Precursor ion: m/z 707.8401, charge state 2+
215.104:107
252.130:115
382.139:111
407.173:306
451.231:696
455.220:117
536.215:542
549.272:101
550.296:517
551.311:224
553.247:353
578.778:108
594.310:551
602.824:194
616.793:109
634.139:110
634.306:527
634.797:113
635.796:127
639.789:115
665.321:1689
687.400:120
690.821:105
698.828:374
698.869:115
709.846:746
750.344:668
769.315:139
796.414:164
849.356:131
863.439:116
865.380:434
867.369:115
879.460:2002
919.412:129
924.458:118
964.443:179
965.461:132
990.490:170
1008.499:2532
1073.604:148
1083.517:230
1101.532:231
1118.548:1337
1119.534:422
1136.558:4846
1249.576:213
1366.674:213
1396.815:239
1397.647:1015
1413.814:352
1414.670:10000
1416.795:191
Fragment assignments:
1414.670  p
1136.558  y8
1008.499  y7
879.460  y6
665.321  y5
1118.548  y8-18
451.231  y3
750.344  b5
536.215  b4
634.306  y9(2+)
550.296  y4
865.380  b6
1119.534  y8-17
698.828  p-18(2+)
407.173  b3
1249.576  y9-18
964.443  b7
990.490  y7-18
215.104  internal-DV
Possible identities:
1. FMQEK[+86.0368]DVFER: high, 90%
Modifications: hydroxyisobutyrylation on K5
Cleavages seen: 7 of 9
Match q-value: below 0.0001

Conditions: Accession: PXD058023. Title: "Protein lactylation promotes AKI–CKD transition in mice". The sample analysed here came from Mus musculus. Sample details: material: kidney. Proteins were proteolysed with trypsin. The spectra were recorded on timsTOF Pro. Charge deconvolution was applied to those fragments whose charge was readable.